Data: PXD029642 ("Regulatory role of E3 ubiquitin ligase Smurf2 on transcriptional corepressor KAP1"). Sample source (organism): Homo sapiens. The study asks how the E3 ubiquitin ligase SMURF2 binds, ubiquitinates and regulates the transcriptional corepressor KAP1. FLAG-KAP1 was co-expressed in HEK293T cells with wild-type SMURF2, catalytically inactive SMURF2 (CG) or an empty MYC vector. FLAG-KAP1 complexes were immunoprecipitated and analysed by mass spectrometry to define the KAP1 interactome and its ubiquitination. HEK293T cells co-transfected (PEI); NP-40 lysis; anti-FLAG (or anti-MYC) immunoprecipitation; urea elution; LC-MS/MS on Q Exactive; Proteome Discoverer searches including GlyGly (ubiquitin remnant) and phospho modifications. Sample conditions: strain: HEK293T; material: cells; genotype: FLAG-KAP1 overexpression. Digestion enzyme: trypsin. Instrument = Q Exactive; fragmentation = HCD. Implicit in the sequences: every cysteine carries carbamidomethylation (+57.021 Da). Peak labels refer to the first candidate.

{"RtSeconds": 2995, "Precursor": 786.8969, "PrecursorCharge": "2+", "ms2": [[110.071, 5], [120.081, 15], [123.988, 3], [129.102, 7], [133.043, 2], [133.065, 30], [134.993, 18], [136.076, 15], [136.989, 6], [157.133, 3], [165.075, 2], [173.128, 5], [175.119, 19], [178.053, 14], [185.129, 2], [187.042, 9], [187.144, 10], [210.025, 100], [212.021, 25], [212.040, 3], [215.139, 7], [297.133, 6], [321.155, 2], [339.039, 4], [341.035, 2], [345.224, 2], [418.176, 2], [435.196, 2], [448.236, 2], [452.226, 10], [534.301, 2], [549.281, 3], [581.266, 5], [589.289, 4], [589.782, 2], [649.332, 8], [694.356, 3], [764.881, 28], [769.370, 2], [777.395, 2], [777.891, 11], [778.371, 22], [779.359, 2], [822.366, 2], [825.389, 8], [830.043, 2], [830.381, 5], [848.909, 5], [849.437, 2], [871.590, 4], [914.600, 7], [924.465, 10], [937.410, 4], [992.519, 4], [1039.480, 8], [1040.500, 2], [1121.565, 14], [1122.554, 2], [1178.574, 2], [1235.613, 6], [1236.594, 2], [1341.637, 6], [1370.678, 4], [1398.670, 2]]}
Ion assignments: 175.119 = y1, 452.226 = y3, 581.266 = y4, 694.356 = y5, 825.389 = y6, 924.465 = y7, 1039.480 = y8, 215.139 = b2, 534.301 = b4, 649.332 = b5, 992.519 = b8, 1121.565 = b9, 1235.613 = b10, 1398.670 = b11, 321.155 = y2-NH3, 435.196 = y3-NH3, 1178.574 = y9-NH3, 589.289 = y9-H2O(2+), 589.782 = y9-NH3(2+), 1341.637 = y10-NH3, 187.144 = a2, 1370.678 = a11, 777.891 = prec-H2O(2+), 778.371 = prec-NH3(2+), 136.076 = imm(Y)
Interpretation: TLYRDVMLENYR
Assignment confidence: 99%
Calculated mass: 1571.7766 Da; Mass error: +1.7 ppm; Explained intensity: 35%; Cleavages seen: 9 of 11; Observed mass: 1571.779 Da; Order not fixed by the main ion series: T1-L2, Y3-R4